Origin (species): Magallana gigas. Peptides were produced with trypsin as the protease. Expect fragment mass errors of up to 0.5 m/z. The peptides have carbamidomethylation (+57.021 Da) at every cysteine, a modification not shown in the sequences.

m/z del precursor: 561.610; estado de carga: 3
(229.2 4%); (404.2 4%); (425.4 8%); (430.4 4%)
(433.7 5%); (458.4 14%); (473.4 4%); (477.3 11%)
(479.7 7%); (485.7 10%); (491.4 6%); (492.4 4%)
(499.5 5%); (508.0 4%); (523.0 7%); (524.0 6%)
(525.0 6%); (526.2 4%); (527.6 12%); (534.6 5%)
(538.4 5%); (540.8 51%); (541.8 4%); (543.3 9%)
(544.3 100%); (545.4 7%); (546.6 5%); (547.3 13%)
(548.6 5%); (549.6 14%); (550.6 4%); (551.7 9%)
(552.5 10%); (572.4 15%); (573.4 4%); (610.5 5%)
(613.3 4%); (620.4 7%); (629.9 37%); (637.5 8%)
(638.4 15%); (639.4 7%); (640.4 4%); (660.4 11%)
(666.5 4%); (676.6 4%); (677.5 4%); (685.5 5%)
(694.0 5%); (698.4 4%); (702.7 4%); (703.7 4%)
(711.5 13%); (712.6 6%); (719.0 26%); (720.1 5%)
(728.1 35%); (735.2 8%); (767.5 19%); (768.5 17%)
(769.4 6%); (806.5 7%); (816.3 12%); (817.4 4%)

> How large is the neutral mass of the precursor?
Taking the proton mass 1.00728 off the m/z and then multiplying by 3 gives 1681.808 Da.

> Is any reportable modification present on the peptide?
Yes, it bears oxidation on M8.

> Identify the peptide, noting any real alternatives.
{"IDPVFGTM[Oxidation]ADFNALR": "good"}

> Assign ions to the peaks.
  473.4 y4
  620.4 y5
  806.5 y7
  477.3 y8++
  527.6 y9++
  629.9 y11++
  728.1 y13++
  229.2 b2
  425.4 b4
  572.4 b5
  547.3 y10-H2O++
  719.0 y13-H2O++
  544.3 a5
  573.4 b5 13C

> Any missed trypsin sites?
Zero missed sites.